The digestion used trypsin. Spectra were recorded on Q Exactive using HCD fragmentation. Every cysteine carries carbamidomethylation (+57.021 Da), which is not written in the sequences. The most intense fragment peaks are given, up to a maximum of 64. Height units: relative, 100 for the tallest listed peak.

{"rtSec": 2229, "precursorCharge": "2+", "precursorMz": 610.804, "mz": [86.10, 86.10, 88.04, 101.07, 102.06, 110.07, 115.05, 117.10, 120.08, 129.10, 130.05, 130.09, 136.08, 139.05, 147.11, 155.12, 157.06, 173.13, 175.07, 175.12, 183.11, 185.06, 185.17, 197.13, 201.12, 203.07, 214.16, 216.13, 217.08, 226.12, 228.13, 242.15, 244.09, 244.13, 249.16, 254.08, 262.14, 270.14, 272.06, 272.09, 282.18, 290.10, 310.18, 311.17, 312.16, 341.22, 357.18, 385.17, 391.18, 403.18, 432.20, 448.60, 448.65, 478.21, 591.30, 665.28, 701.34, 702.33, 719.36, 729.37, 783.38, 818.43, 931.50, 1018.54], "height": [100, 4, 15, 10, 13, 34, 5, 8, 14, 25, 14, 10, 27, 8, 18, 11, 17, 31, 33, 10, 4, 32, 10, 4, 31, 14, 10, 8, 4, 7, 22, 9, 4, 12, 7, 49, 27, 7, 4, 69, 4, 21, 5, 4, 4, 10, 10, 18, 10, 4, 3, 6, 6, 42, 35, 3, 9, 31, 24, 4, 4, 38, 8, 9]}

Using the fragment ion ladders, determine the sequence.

Precursor record: m/z 610.804 | charge 2+ | neutral mass 1219.593 Da.

Starting from water plus a proton (19.018), the y series reads from the C-terminus:
y1 147.11: +128.09 = K
y2 262.14: +115.03 = perhaps D
y3 391.18: +129.04 = E
y4 478.21: +87.03 = S
y5 591.30: +113.09 = L/I
y6 719.36: +128.06 = Q
y7 818.43: +99.07 = V
y8 931.50: +113.07 = L/I
y9 1018.54: +87.04 = S
Taking the last y ion from MH+ leaves 202.06 = a gap that may be A + M, or D + S (this step gives no order)

b-ion series, N-terminus onward, starting at 1.007 (a proton):
b2 203.07: +202.06 = a gap that may be A + M, or D + S (this step gives no order)
b3 290.10: +87.03 = S
b4 403.18: +113.08 = L/I

Putting the steps together: <gap 202.06>SLVQLSE<gap 115.03>K. This is not a full sequence. L = Leu or Ile.

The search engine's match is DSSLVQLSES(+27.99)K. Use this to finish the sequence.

202.06: DS, 202.059 by calculation
115.03: S(+27.99), 115.027 by calculation
Calculated mass 1219.593 Da; observed 1219.593 Da.

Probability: 0.90
Ions assigned:
86.10  L/I immonium
272.09  b3-H2O
478.21  y4
818.43  y7
591.30  y5
175.07  a2
185.06  b2-H2O
201.12  int SL
173.13  int SL-CO
702.33  y6-NH3
262.14  y2
129.10  y1-H2O
719.36  y6
228.13  int VQ
290.10  b3
385.17  b4-H2O
147.11  y1
88.04  a1
203.07  b2
102.06  E immonium
244.13  y2-H2O
341.22  int LVQ
130.09  y1-NH3
101.07  Q immonium
391.18  y3
214.16  int QL-CO
701.34  y6-H2O
242.15  int QL
1018.54  y9
931.50  y8
183.11  int SL-H2O
217.08  int SE
403.18  b4